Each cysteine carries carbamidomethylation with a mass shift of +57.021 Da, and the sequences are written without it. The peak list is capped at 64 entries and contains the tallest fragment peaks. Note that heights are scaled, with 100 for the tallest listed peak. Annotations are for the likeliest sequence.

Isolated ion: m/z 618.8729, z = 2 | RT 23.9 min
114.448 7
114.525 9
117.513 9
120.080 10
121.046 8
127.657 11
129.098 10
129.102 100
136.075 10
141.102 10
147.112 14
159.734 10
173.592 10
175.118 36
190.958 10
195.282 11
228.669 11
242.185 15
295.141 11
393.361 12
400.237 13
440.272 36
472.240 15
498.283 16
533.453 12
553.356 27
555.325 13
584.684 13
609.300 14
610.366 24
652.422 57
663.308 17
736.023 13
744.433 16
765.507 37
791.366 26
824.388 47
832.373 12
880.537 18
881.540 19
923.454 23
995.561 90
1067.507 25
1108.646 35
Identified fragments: y1 at 175.118, b2 at 242.185, y3 at 440.272, b4 at 472.240, y8^2 at 498.283, y4 at 553.356, p-17^2 at 610.366, y5 at 652.422, y6 at 765.507, y7 at 880.537, y7+i at 881.540, y8 at 995.561, y9 at 1108.646
Leading candidate: KLDDIVIKHR
Certainty: 99%
Molecular formula: C55H97N17O15
Theoretical neutral mass: 1235.7350 Da
Precursor mass error: -3.0 ppm
Intensity explained: 45%
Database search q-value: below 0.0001
Residues whose order the peaks leave open: K8-H9
Further peaks fit a co-eluting peptide: APGSVGASSYPSR (2+), giving y5 at 609.300, y8 at 824.388, y9 at 923.454, y11 at 1067.507

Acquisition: Source organism: Flavobacterium johnsoniae UW101. Conditions of this sample: strain: UW101; extract: SDS-PAGE gel bands, trypsin digest. Cleaved with trypsin. These spectra were measured on Orbitrap Fusion Lumos.